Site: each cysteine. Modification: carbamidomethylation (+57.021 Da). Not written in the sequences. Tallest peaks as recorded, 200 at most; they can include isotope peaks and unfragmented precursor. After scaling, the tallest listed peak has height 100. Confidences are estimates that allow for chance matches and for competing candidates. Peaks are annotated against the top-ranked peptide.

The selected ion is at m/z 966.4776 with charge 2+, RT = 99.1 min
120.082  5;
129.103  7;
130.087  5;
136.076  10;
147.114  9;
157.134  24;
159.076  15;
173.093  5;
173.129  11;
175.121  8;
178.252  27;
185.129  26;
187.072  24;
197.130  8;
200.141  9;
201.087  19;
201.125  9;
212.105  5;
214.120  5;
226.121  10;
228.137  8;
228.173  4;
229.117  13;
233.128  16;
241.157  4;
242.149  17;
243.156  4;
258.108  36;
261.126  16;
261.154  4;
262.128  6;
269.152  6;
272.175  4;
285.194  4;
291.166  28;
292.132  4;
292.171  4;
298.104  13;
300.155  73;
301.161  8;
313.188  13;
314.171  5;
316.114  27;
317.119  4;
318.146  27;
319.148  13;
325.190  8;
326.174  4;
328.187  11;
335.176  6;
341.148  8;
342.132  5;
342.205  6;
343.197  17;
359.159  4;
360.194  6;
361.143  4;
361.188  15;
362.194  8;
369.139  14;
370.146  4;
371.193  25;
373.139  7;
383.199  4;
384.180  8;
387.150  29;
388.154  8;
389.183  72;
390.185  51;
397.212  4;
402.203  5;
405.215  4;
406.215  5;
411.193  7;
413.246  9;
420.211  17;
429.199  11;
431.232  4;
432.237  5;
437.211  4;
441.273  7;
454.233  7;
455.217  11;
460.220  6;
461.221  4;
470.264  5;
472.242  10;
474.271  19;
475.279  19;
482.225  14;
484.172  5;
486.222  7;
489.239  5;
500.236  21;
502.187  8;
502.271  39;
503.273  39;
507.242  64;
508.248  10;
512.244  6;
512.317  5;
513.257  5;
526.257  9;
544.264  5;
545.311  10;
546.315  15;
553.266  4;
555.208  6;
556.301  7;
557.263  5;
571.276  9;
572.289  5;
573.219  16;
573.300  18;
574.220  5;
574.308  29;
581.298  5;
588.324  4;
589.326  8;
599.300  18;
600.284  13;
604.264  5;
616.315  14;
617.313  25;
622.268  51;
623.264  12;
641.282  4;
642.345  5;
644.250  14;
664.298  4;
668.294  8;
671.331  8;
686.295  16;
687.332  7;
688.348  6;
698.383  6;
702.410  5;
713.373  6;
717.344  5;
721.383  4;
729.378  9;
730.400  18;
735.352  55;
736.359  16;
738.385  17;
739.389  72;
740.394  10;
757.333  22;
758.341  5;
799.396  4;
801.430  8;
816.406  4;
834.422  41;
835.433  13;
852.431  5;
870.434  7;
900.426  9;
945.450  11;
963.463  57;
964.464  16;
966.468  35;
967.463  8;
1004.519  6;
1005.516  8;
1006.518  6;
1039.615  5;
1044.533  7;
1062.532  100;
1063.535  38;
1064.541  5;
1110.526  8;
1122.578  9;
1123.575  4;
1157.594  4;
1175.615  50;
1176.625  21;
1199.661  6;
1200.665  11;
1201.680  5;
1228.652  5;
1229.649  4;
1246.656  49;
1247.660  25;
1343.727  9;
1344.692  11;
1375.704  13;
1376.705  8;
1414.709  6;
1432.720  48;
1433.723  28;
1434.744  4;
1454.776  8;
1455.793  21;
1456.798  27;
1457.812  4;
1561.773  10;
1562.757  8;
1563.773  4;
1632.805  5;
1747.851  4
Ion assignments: y_1 147.114, y_3 291.166, y_4 420.211, y_5 507.242, y_6 622.268, y_7 735.352, y_8 834.422, y_9 963.463, y_10 1062.532, y_11 1175.615, y_12 1246.656, y_13 1375.704, y_13++ 688.348, y_14 1432.720, y_15 1561.773, y_16 1632.805, b_2 185.129, b_3 300.155, b_4 371.193, b_5 500.236, b_6 557.263, b_7 686.295, b_8 757.333, y_1-H2O 129.103, y_1-NH3 130.087, y_4-H2O 402.203, y_6-H2O 604.264, y_7-H2O 717.344, y_8-H2O 816.406, y_9-H2O 945.450, y_12-H2O 1228.652, y_14-H2O 1414.709, b_5-H2O 482.225, b_7-H2O 668.294, a_2 157.134, a_4 343.197, a_5 472.242, internal-AD-CO 159.076, internal-AE-CO 173.093, internal-AD 187.072, internal-AE 201.087, internal-VE-CO 201.125, internal-VE 229.117, internal-ADA 258.108, internal-DAE-H2O 298.104, internal-EAI 314.171, internal-DAE 316.114, internal-VEV 328.187, internal-IVE 342.205, internal-ADAE 387.150, internal-IVEV 441.273, y_3 isotope 292.171, b_3 isotope 301.161, internal-DAE isotope 317.119, internal-ADAE isotope 388.154, y_5 isotope 508.248, y_7 isotope 736.359, b_8 isotope 758.341, y_9 isotope 964.464, y_10 isotope 1063.535, y_10 2nd isotope 1064.541, y_11 isotope 1176.625, y_12-H2O isotope 1229.649, y_12 isotope 1247.660, y_13 isotope 1376.705, y_14 isotope 1433.723
Ranked matches: {"LADAEGEAIVEVLDSEGSK": "99%"}
Error: +1.8 ppm
Intensity explained: 49%
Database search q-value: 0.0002
Protein: Copper amine oxidase-like protein (Moth_2343, Q2RG10)

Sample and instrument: The sample analysed here came from Moorella thermoacetica ATCC 39073. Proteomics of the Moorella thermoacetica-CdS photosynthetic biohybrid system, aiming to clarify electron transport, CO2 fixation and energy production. Protease for the digest: trypsin. Mass spectrometer: Orbitrap Fusion Lumos. Fragmentation method: HCD.